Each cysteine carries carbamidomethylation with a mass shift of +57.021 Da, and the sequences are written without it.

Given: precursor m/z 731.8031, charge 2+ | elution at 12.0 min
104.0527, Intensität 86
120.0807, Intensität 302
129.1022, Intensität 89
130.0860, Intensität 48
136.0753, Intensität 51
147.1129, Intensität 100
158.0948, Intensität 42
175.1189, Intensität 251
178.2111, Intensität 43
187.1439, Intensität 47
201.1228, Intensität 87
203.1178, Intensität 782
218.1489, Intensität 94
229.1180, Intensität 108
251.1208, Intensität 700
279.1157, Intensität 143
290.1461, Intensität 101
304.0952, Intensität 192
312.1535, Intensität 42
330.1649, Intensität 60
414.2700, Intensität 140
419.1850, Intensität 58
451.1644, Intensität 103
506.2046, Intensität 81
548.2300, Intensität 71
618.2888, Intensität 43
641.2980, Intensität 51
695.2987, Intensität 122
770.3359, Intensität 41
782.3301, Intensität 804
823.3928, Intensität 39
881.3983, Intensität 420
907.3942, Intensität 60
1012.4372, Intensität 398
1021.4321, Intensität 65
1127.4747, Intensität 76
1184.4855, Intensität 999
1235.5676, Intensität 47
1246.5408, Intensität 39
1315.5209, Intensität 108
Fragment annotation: {"y(1) +R": 175.1189, "y(2) +D": 290.1461, "y(3) +E": 419.1850, "y(4) +E": 548.2300, "y(5) +F": 695.2987, "y(6) +S": 782.3301, "y(7) +V": 881.3983, "y(8) +M": 1012.4372, "y(9) +D": 1127.4747, "y(10) +G": 1184.4855, "y(11) +M": 1315.5209, "b(2) +FM": 279.1157, "b(4) +GD": 451.1644, "y(1)-NH3": 158.0948, "a(2)": 251.1208, "internal MGD": 304.0952, "Imm-M": 104.0527, "Imm-F": 120.0807}
Top hit: FMGDMVSFEEDR [near certain, 99%]
Mods: none
Calculated mass: 1461.5905 Da
Intensity explained: 70%
Bond coverage: 11 of 11

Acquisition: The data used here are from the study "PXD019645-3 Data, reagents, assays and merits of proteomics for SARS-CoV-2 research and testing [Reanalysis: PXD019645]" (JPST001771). Experimental condition: material: cells. Proteins were subjected to digestion with trypsin. What were the spectra measured on? Orbitrap Fusion Lumos.